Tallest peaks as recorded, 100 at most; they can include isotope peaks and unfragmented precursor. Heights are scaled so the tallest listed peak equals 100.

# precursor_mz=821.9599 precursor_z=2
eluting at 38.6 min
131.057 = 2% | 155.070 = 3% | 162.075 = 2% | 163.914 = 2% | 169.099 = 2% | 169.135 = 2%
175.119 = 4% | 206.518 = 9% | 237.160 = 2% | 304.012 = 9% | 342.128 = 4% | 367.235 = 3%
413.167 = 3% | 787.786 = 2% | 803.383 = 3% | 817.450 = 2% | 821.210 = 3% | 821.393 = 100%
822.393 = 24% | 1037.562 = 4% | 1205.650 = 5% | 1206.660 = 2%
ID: none found
Measured neutral mass: 1641.905 Da

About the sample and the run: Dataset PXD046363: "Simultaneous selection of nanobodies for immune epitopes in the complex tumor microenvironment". Sample from Mus musculus. Sample conditions: material: splenocyte membrane protein extract. The protein sample was treated with trypsin for digestion. The instrument was Q Exactive HF.